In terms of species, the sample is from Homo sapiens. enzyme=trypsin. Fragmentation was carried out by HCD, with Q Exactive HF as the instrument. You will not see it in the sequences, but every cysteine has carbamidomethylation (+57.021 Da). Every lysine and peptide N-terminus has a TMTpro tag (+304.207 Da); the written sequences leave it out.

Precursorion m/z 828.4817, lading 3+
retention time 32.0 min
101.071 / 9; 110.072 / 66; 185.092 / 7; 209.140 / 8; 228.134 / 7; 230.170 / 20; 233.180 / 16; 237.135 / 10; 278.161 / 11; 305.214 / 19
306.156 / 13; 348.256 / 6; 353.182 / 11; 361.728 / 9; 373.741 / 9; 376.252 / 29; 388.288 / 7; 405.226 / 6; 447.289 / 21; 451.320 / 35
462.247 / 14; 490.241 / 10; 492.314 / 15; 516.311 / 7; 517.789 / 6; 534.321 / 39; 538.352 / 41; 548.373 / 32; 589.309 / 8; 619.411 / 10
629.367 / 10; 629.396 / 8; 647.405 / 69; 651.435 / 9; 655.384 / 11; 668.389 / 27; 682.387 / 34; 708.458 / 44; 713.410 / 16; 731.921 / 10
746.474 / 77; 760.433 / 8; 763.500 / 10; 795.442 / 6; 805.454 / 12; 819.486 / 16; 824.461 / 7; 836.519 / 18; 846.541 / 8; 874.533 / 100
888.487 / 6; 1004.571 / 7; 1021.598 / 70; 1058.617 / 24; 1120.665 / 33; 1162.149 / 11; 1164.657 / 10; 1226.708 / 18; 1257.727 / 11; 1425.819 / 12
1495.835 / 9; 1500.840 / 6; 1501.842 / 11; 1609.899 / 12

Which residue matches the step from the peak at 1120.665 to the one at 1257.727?
With a residue mass of 137.059, histidine (H) matches the gap of 137.062.

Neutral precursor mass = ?
Multiplying (m/z − 1.00728) by 3 gives a neutral mass of 2482.423 Da.

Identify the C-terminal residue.
It is lysine (K).

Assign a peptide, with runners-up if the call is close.
AASIVQPSPAHVGQQGLSK
Confidence: very strong

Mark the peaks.
y1 (451.320), y2 (538.352), y3 (651.435), y4 (708.458), y5 (836.519), y7 (1021.598), y8 (1120.665), y9 (1257.727), y9++ (629.367), y11 (1425.819), y11++ (713.410), y13 (1609.899), y13++ (805.454), b1 (376.252), b2 (447.289), b3 (534.321), b4 (647.405), b5 (746.474), b6 (874.533), b8 (1058.617), b10 (1226.708), b11++ (682.387), b12++ (731.921), b13++ (760.433), b14++ (824.461), b15++ (888.487), y5-NH3 (819.486), y7-NH3 (1004.571), b3-H2O (516.311), b4-H2O (629.396), b13-H2O (1501.842), a1 (348.256), a4 (619.411), a6 (846.541), internal-PS (185.092), internal-HV-CO (209.140), internal-VQ (228.134), internal-HV (237.135), internal-PAH (306.156), internal-PSPA (353.182), internal-PAHV (405.226), internal-PAHVG (462.247), internal-PSPAH (490.241), internal-PSPAHV (589.309), immonium Q (101.071), immonium H (110.072), cleaved tag (305.214)